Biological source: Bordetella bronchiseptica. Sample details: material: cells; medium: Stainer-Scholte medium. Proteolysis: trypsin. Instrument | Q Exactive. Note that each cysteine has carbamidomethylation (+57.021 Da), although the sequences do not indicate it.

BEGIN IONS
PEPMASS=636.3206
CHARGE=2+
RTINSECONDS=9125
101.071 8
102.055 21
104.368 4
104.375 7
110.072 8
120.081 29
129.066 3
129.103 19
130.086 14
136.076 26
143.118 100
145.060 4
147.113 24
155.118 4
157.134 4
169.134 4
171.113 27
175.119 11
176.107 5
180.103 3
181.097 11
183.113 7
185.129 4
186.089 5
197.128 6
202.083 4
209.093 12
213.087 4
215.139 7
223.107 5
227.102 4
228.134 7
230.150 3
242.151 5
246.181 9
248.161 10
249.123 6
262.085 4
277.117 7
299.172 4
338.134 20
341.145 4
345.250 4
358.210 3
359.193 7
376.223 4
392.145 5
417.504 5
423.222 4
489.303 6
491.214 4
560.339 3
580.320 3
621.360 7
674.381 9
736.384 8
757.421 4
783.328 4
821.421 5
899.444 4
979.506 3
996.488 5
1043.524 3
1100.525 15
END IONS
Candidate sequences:
- [Gln->pyro-Glu]-QPELM[Oxidation]NALQTK (0.99)
Modified residues: cyclisation to pyroglutamate on the N-terminus and oxidation on M5 | Chemical formula: C54H90N14O19S | Calculated mass: 1270.6227 Da | Mass error: +3.1 ppm | Species: Bordetella bronchiseptica | Observed mass: 1270.627 Da | Order taken from the database: Q1-P2
Interpreted peaks: 101.071 [immonium Q] | 102.055 [immonium E] | 129.103 [y1-H2O] | 130.086 [y1-NH3] | 147.113 [y1] | 181.097 [a2] | 209.093 [b2] | 230.150 [y2-H2O] | 248.161 [y2] | 299.172 [int. NAL] | 338.134 [b3] | 358.210 [y3-H2O] | 359.193 [y3-NH3] | 376.223 [y3] | 489.303 [y4] | 560.339 [y5] | 674.381 [y6] | 757.421 [y7-CH4SO] | 783.328 [b7] | 821.421 [y7]